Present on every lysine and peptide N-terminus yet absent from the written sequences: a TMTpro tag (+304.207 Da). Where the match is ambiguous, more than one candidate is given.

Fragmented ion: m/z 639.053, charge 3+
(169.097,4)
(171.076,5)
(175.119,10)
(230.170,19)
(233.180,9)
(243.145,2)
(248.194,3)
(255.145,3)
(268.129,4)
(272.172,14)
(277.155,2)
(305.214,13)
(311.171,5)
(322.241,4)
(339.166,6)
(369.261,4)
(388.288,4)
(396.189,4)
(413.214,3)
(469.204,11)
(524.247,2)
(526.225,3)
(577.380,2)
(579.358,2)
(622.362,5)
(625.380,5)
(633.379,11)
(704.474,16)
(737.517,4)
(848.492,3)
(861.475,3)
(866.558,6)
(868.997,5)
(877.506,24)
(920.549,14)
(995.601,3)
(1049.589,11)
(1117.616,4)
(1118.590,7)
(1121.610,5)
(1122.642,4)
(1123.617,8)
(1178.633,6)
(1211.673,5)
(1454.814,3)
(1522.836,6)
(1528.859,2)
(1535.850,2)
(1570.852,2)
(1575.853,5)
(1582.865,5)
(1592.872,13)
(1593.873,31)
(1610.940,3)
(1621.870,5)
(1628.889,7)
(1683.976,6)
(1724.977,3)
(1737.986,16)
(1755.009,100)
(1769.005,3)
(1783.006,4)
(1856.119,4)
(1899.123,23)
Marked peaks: y1 175.119, y2-NH3 255.145, y2 272.172, tag ion 305.214, b1++ 369.261, parent-NH3+++ 633.379, y3 704.474, b1 737.517, b2 866.558, y5 920.549, b3 995.601, y6 1049.589, y7 1178.633, b5 1211.673
ID: KEESEKPR [0.99]
Mods: only the fixed ones; Formula: C65[13C]21H146N16[15N]6O25; Calculated mass: 1914.1356 Da; Bond coverage: 6 of 7; Organism: Mus musculus; Precursor neutral mass: 1914.137 Da; Order taken from the database: S4-E5

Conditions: Material from Mus musculus was analysed. The sample: strain: C57BL/6J; genotype: wild type; mixed in run: ages 6, 15, 24 and 30 months. Proteolysis: trypsin. Analysis was carried out on Orbitrap Fusion Lumos.